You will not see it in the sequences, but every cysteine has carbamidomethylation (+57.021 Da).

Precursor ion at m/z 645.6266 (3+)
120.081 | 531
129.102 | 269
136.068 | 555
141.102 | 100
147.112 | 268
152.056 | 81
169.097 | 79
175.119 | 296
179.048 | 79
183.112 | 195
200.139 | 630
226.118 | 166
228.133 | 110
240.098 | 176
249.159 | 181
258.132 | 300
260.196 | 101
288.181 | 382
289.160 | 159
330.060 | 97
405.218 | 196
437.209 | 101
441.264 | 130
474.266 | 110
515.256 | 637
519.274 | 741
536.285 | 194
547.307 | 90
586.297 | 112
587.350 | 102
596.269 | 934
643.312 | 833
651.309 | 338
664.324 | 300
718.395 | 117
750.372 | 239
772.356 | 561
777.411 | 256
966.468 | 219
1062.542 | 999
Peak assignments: 175.12 is y(1), 289.16 is y(2), 515.26 is y(4), 258.13 is y(4)^2+, 586.30 is y(5), 643.31 is y(6), 772.36 is y(7), 437.21 is b(4), 536.29 is b(5), 651.31 is b(6), 750.37 is b(7), 966.47 is b(9)-H3PO4, 226.12 is int(GAP), 120.08 is immonium F
Candidate sequences:
- DLHAVDVFS(+79.97)VEGAPENR	0.99
Mods: phosphorylation on S9
Chemical formula: C80H124N23O31P
Theoretical neutral mass: 1933.8571 Da
Explained intensity: 39%
Bond coverage: 10 of 16
Taxon: Homo sapiens
Order not fixed by the main ion series: D1-A4, F8-V10, P14-E15

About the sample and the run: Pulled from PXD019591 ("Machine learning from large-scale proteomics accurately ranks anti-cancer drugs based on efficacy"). Material from Homo sapiens was analysed. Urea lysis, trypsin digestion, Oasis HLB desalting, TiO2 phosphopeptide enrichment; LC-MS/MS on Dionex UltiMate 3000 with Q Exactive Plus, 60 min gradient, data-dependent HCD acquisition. Experimental condition: material: cancer cell line. The proteins had been digested by trypsin. Mass spectrometer: Q Exactive Plus.